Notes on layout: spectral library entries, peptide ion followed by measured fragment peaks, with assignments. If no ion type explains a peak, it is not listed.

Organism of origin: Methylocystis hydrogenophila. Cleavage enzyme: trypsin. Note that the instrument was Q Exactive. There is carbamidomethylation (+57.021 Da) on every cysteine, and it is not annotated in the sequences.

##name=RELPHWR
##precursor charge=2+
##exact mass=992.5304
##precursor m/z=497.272
- 86.097 : 100 (immonium L/I)
- 488.760 : 91 (precursor-NH3++)
- 175.119 : 53 (y1+)
- 70.066 : 37 (immonium P)
- 110.072 : 30 (immonium H)
- 258.157 : 22 (a2+)
- 633.345 : 20 (b5+)
- 159.092 : 17 (immonium W)
- 595.310 : 14 (y4+)
- 102.055 : 13 (immonium E)
- 837.440 : 11 (y6+)
- 84.045 : 11 (immonium E-H2O)
- 112.087 : 10 (immonium R-NH3)
- 488.271 : 10 (precursor-H2O++)
- 819.424 : 10 (b6+)
- 157.109 : 10 (y1-H2O+)
- 708.394 : 8 (y5+)
- 344.172 : 7 (y2-NH3+)
- 286.151 : 6 (b2+)
- 317.176 : 6 (b5++)
- 158.093 : 6 (y1-NH3+)
- 399.236 : 5 (b3+)
- 410.217 : 5 (b6++)
- 605.351 : 5 (a5+)
END
Certainty: 0.95

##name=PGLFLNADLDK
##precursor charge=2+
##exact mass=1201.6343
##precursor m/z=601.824
- 155.082 : 100 (b2+)
- 86.097 : 84 (immonium L/I)
- 268.166 : 58 (b3+)
- 935.487 : 57 (y8+)
- 788.415 : 36 (y7+)
- 1105.590 : 33 (y10+)
- 120.081 : 32 (immonium F)
- 129.103 : 32 (y1-H2O+)
- 675.331 : 30 (y6+)
- 147.113 : 27 (y1+)
- 387.240 : 19 (a4+)
- 1048.567 : 18 (y9+)
- 262.140 : 17 (y2+)
- 127.087 : 15 (a2+)
- 561.288 : 14 (y5+)
- 375.226 : 14 (y3+)
- 84.081 : 14 (immonium K-NH3)
- 229.119 : 14 (int(DL))
- 130.087 : 13 (y1-NH3+)
- 415.235 : 13 (b4+)
- 490.249 : 12 (y4+)
- 201.122 : 11 (int(DL-CO))
- 143.118 : 11 (int(GL-CO))
- 186.087 : 11 (int(NA))
- 158.092 : 10 (int(NA-CO))
- 240.170 : 9 (a3+)
- 261.160 : 9 (int(LF))
- 171.112 : 8 (int(GL))
- 233.166 : 8 (int(LF-CO))
- 228.135 : 7 (int(LN))
- 828.419 : 7 (b8+)
- 299.171 : 6 (int(LNA))
END
Certainty: 0.99

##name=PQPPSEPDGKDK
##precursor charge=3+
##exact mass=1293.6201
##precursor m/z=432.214
- 129.102 : 100 (y1-H2O+)
- 330.172 : 40 (y6++)
- 226.119 : 40 (b2+)
- 147.113 : 37 (y1+)
- 535.262 : 36 (y10++)
- 102.055 : 30 (immonium E)
- 659.336 : 29 (y6+)
- 411.189 : 28 (int(PPSE))
- 130.086 : 26 (y1-NH3+)
- 562.285 : 22 (y5+)
- 262.140 : 15 (y2+)
- 282.145 : 15 (int(PPS))
- 198.124 : 14 (a2+)
- 526.259 : 12 (y10-H2O++)
- 486.734 : 12 (y9++)
- 447.260 : 12 (y4+)
- 264.135 : 12 (int(PPS-H2O))
- 489.245 : 11 (b5-H2O+)
- 636.301 : 11 (b6+)
- 321.167 : 8 (y6-H2O++)
- 323.171 : 8 (b3+)
- 398.202 : 8 (int(PDGK))
- 507.255 : 7 (b5+)
- 227.103 : 6 (int(EP))
- 244.129 : 6 (y2-H2O+)
- 513.228 : 6 (int(PDGKD))
- 224.131 : 6 (y4++)
- 186.124 : 5 (int(GK))
- 101.071 : 5 (immonium Q)
- 623.267 : 5 (int(PPSEPD))
- 213.088 : 5 (int(PD))
- 477.731 : 5 (y9-H2O++)
END
Certainty: 0.99

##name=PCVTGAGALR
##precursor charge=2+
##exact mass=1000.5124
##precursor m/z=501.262
- 70.066 : 100 (immonium P)
- 258.091 : 76 (b2+)
- 645.368 : 71 (y7+)
- 744.436 : 62 (y8+)
- 86.097 : 41 (immonium L/I)
- 904.467 : 40 (y9+)
- 230.096 : 39 (a2+)
- 72.081 : 32 (immonium V)
- 544.320 : 24 (y6+)
- 357.159 : 16 (b3+)
- 175.119 : 14 (y1+)
- 232.111 : 12 (int(CV-CO))
- 416.261 : 6 (y4+)
- 492.259 : 6 (precursor-H2O++)
- 487.300 : 5 (y5+)
- 260.106 : 5 (int(CV))
- 157.133 : 4 (int(AL-CO))
- 185.128 : 4 (int(AL))
- 452.736 : 4 (y9++)
- 133.043 : 3 (immonium C(cam))
- 159.077 : 3 (int(TG))
- 458.202 : 3 (b4+)
- 271.176 : 3 (y2-NH3+)
- 201.123 : 3 (int(VT))
- 443.732 : 2 (y9-H2O++)
END
Certainty: 0.99